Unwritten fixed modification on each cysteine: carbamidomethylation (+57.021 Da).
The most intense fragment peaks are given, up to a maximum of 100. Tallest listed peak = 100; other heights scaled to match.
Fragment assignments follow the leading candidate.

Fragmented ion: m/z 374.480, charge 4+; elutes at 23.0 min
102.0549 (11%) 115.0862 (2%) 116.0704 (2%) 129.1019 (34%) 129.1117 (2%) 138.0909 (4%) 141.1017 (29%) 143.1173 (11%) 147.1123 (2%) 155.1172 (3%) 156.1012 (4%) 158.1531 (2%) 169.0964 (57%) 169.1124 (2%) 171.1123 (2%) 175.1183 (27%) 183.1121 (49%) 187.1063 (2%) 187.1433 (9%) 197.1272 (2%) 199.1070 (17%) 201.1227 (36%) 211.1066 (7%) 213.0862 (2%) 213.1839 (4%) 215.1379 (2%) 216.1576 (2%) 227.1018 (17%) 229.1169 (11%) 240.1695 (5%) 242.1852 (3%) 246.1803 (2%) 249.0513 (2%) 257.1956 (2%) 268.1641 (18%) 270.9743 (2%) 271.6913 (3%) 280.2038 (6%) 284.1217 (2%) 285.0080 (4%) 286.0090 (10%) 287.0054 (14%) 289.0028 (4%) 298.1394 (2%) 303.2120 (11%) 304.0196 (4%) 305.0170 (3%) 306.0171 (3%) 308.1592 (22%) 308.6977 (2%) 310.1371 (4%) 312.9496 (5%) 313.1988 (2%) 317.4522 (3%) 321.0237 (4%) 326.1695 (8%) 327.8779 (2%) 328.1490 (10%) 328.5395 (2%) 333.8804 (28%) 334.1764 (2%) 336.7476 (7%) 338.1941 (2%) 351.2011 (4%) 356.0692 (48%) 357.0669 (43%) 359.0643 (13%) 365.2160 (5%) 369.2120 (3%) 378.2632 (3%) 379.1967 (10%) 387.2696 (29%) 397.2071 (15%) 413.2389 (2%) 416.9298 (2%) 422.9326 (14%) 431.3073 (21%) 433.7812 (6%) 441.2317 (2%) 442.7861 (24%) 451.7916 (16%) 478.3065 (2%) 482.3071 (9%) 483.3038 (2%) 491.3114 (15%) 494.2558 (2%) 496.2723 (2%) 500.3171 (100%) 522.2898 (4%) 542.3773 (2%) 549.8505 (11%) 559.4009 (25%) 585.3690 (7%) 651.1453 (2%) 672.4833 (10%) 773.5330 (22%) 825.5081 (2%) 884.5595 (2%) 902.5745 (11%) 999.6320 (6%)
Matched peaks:
102.0549 → a1
129.1117 → imm(R)
141.1017 → int. PA-CO
143.1173 → int. AV-CO
169.0964 → int. PA
171.1123 → int. AV
175.1183 → y1
187.1433 → int. TL-CO
197.1272 → int. VP
199.1070 → int. PE-CO
201.1227 → a2
211.1066 → b2-H2O
215.1379 → int. TL
216.1576 → y3^2+
227.1018 → int. PE
229.1169 → b2
242.1852 → int. LK
257.1956 → int. KK
268.1641 → int. VPA
271.6913 → y4-NH3^2+
280.2038 → y4^2+
303.2120 → y2
308.1592 → b3-H2O
310.1371 → int. PET-H2O
317.4522 → y11^4+
326.1695 → b3
328.1490 → int. PET
333.8804 → y8^3+
336.7476 → y5^2+
365.2160 → int. PAVP
369.2120 → a4
378.2632 → y6-H2O^2+
379.1967 → b4-H2O
387.2696 → y6^2+
397.2071 → b4
422.9326 → y11^3+
431.3073 → y3
441.2317 → int. PETL
442.7861 → y7-H2O^2+
451.7916 → y7^2+
491.3114 → y8-H2O^2+
494.2558 → int. PAVPE
496.2723 → b5
500.3171 → y8^2+
542.3773 → y4-NH3
549.8505 → y9^2+
559.4009 → y4
585.3690 → y10^2+
672.4833 → y5
773.5330 → y6
884.5595 → y7-H2O
902.5745 → y7
999.6320 → y8
Sequence: EVPAVPETLKKKR
Assignment confidence: confident, 99%
Modified residues: none
Formula: C67H119N19O19
Monoisotopic mass: 1493.8930 Da
Bond coverage: 11 of 12
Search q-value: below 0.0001
From protein: Large ribosomal subunit protein uL30 (RPL7, P18124)
Position in protein: 10-22
Species: Homo sapiens
Measured neutral mass: 1493.891 Da
Order not shown by the fragments: E1-V2

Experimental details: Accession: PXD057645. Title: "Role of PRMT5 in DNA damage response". The sample is from Homo sapiens. Sample details: treatment: untreated. The digest was prepared with trypsin. Instrument = Orbitrap Exploris 240; fragmentation = HCD.